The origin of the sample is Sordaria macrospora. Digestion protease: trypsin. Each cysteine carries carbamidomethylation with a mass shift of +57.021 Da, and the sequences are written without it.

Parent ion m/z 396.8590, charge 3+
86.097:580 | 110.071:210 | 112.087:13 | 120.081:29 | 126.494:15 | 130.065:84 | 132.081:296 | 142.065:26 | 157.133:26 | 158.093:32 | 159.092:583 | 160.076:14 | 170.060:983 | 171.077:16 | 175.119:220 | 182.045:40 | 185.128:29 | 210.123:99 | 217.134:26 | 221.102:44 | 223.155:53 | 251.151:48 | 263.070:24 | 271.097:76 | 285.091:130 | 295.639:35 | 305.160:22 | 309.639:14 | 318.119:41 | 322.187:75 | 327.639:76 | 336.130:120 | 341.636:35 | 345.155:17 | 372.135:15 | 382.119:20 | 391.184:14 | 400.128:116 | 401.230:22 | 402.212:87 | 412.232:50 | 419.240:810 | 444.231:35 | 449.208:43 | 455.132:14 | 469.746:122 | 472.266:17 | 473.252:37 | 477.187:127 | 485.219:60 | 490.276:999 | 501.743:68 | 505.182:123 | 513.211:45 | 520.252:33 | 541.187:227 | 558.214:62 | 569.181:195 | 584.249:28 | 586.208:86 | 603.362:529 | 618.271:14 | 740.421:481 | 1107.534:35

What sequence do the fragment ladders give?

In neutral form, the 3+ precursor at m/z 396.8590 has a mass of 1187.555 Da.

The y ions, taken from the C-terminus, build up from water plus a proton (19.018):
y1 175.119: +156.101 = R
y2 322.187: +147.068 = F
y3 419.240: +97.053 = P
y4 490.276: +71.036 = A
y5 603.362: +113.086 = L/I
y6 740.421: +137.059 = H
Last y ion to whole peptide (MH+): 448.14 = a gap, not read here

Putting the steps together: {448.14}HLAPFR. This is not a full sequence. L stands for leucine or isoleucine, which have the same mass.

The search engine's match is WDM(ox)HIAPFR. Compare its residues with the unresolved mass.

The gap of 448.14 is WDM(ox), calculated 448.142.
Whole peptide: calculated 1187.555 Da, measured 1187.555.

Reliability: confident, 99%
Peak assignments:
* 86.10 = Imm-L/I
* 110.07 = Imm-H
* 112.09 = Imm-R-NH3
* 120.08 = Imm-F
* 157.13 = int. IA-CO
* 158.09 = y1-NH3
* 159.09 = Imm-W
* 175.12 = y1
* 185.13 = int. IA
* 210.12 = y3 2+
* 223.16 = int. HI-CO
* 251.15 = int. HI
* 263.07 = int. DM(ox)
* 305.16 = y2-NH3
* 322.19 = y2
* 391.18 = precursor-NH3 3+
* 400.13 = int. DM(ox)H
* 401.23 = y3-H2O
* 402.21 = y3-NH3
* 412.23 = y7-CH4SO 2+
* 419.24 = y3
* 444.23 = y7 2+
* 469.75 = y8-CH4SO 2+
* 472.27 = y4-H2O
* 473.25 = y4-NH3
* 490.28 = y4
* 501.74 = y8 2+
* 513.21 = int. DM(ox)HI
* 558.21 = a4
* 586.21 = b4
* 603.36 = y5
* 740.42 = y6